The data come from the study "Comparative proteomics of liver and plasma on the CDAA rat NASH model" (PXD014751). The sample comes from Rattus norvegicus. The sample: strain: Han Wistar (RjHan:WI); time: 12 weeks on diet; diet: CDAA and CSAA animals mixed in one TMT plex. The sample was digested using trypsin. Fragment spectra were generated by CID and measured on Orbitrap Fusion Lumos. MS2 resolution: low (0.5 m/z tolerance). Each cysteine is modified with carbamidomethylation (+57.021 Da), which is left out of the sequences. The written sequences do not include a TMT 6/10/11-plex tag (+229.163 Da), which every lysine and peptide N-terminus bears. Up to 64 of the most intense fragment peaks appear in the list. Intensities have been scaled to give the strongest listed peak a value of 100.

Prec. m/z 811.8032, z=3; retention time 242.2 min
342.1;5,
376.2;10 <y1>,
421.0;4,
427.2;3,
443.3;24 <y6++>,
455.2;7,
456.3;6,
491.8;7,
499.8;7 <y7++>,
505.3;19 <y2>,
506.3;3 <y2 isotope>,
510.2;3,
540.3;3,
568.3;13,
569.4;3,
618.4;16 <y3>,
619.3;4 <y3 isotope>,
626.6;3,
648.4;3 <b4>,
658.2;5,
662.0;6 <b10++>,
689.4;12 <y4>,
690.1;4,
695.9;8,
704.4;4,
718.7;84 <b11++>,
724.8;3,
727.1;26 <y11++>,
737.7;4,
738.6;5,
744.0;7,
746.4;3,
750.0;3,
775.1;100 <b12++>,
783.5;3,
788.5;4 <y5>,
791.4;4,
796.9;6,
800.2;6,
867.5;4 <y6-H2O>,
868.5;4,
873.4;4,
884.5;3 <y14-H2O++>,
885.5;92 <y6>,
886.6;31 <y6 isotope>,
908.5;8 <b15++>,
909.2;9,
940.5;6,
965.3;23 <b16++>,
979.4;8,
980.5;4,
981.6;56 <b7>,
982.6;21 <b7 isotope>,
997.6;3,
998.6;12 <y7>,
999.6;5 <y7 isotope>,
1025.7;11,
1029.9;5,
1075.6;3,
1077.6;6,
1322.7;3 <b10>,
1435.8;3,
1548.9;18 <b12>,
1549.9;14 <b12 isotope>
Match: FASIYGIPEDIIPVAIEK [50%] / FASLYGIPEDIIPVAIEK [50%]
The sequence fits with Ile and with Leu.
Observed mass: 2432.388 Da